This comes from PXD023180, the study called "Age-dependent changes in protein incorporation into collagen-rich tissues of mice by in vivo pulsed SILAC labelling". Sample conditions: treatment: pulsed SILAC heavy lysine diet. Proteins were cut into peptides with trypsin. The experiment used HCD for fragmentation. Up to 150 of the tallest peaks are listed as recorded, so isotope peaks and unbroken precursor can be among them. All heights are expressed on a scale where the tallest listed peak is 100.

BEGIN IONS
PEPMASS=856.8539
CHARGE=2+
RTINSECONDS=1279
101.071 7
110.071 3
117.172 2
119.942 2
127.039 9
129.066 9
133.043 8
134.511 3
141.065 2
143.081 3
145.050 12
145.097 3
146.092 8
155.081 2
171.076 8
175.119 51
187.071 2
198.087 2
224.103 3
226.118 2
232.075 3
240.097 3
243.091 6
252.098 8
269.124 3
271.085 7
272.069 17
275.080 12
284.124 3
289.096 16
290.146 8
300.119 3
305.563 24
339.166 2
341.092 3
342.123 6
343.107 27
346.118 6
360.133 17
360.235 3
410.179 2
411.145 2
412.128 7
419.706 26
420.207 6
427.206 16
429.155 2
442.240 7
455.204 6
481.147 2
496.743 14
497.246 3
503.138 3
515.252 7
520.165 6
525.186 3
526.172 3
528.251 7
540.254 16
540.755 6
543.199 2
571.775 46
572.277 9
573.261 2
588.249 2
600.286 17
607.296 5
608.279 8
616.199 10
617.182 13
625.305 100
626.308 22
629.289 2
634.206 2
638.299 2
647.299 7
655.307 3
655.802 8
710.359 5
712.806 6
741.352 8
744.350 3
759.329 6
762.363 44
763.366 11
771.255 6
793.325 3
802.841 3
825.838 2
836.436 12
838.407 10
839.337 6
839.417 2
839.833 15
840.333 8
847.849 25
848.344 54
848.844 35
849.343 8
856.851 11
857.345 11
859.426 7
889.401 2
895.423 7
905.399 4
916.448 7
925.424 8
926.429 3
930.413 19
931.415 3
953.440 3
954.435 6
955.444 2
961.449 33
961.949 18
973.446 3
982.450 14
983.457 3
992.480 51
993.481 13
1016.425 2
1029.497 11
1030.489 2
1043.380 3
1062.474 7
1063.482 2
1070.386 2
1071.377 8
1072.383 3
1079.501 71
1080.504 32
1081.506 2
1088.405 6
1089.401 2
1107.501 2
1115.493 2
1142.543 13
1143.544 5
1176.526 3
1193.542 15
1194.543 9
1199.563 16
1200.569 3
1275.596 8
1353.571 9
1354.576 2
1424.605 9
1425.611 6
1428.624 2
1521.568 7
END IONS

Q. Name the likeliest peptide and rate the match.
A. QC[Carbamidomethyl]AC[Carbamidomethyl]NPGYHPTHDR, high, 99%

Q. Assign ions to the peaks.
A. 625.305 = y5; 1079.501 = y9; 848.344 = prec-NH3^2; 175.119 = y1; 762.363 = y6; 848.844 = prec-NH3^2+i; 1080.504 = y9+i; 343.107 = b3-NH3; 847.849 = prec-H2O^2; 626.308 = y5+i; 360.133 = b3; 272.069 = b2-NH3; 427.206 = y3; 540.254 = y9^2; 289.096 = b2; 1193.542 = y10; 982.450 = y8; 617.182 = b5-NH3; 275.080 = C[Carbamidomethyl]N internal; 763.366 = y6+i; 856.851 = prec^2; 616.199 = b5-H2O; 1424.605 = y12; 1353.571 = y11; 1194.543 = y10+i; 1071.377 = b9-NH3; 849.343 = prec-NH3^2+2i; 925.424 = y7; 290.146 = y2; 133.043 = imm C(cam); 608.279 = y5-NH3; 101.071 = a1; 1521.568 = b13-NH3; 271.085 = b2-H2O; 528.251 = y4; 1062.474 = y9-NH3; 455.204 = PGYH internal; 771.255 = b7-NH3; 540.755 = y9^2+i; 1425.611 = y12+i; 342.123 = b3-H2O; 1088.405 = b9; 712.806 = y12^2; 346.118 = AC[Carbamidomethyl]N internal; 520.165 = b4; 607.296 = y5-H2O; 232.075 = C[Carbamidomethyl]A internal; 1176.526 = y10-NH3; 926.429 = y7+i; 110.071 = imm H; 503.138 = b4-NH3; 1072.383 = b9-NH3+i; 983.457 = y8+i; 269.124 = NPG internal; 744.350 = y6-H2O; 634.206 = b5; 1089.401 = b9+i; 1081.506 = y9+2i; 1354.576 = y11+i; 429.155 = C[Carbamidomethyl]NPG internal; 1063.482 = y9-NH3+i; 155.081 = PG internal; 410.179 = y3-NH3; 1070.386 = b9-H2O

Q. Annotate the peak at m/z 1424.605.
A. At m/z 1424.605: y12, corresponding to the last 12 residues (ACNPGYHPTHDR), charge 1+.

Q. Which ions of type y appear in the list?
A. y1, y2, y3, y4, y5, y6, y7, y8, y9, y10, y11 and y12.

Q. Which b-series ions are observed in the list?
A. b2, b3, b4, b5 and b9.

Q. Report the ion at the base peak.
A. The peak at m/z 625.305 comes from y5, that is, the last 5 residues (PTHDR), charge 1+.